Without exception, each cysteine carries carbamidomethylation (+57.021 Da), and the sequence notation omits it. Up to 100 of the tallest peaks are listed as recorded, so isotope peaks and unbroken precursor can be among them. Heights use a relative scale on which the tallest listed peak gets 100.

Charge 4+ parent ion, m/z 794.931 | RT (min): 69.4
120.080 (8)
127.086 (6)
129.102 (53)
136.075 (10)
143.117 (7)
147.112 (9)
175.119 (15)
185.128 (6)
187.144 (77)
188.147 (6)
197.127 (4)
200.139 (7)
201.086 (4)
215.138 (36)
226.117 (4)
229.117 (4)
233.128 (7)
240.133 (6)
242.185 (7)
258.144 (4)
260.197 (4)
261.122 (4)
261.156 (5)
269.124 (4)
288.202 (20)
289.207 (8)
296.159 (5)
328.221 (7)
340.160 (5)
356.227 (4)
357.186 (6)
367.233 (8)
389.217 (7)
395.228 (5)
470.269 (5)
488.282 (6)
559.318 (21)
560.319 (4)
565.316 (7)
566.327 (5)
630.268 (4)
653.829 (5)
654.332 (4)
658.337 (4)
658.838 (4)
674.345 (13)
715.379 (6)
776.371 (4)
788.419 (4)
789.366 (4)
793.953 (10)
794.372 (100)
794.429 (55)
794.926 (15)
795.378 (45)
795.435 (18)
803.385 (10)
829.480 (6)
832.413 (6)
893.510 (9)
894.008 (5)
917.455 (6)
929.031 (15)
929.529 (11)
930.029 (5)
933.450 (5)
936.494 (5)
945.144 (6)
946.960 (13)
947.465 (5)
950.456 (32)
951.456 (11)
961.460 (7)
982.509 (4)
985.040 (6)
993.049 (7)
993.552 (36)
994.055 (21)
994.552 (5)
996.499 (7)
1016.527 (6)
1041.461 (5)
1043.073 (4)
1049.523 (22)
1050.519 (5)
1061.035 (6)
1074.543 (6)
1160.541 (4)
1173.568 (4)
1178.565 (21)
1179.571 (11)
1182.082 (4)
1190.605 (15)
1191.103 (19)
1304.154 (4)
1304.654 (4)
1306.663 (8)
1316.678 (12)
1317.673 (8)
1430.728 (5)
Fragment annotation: Imm-F 120.080, Imm-Y 136.075, y1 175.119, b2-H2O 240.133, b2 258.144, y2 288.202, y2 13C 289.207, internal KNL 356.227, internal PYK 389.217, y4-H2O 470.269, y4 488.282, y5 559.318, y5 13C 560.319, y11^2 653.829, y11^2 13C 654.332, y6 674.345, prec^4 794.926, y7 803.385, y14^2 832.413, y16^2 946.960, y16^2 13C 947.465, y8 950.456, y8 13C 951.456, y17^2 996.499, y9 1049.523, y9 13C 1050.519, y10-H2O 1160.541, y10 1178.565, y10 13C 1179.571, y20^2 1190.605, y20^2 13C 1191.103, y22^2 1304.154, y22^2 13C 1304.654, y11 1306.663
Best hit: [+43.0058]-TLLAKNLPYKVTQDELKEVFEDAAEIR
Confidence: 0.95
Alternatives: TLLAK[+43.0058]NLPYKVTQDELKEVFEDAAEIR (0.05)
The site of the modification is ambiguous.
Calculated mass: 3175.6765 Da
Intensity explained: 31%
Organism: Homo sapiens
Precursor neutral mass: 3175.695 Da
Residues the ladder does not order: T1-L2, L3-K5, N6-L7, P8-K10, T12-Q13, D14-L16, A24-E25

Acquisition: The sample derives from Homo sapiens. Sample details: clinical group: histologically normal; time: fetal; material: testis; extract: basic reversed-phase peptide fractionation; method: basic reversed-phase fractionation, LTQ Orbitrap Elite; fraction: 29. Proteins were subjected to digestion with trypsin. Fragmentation type: HCD.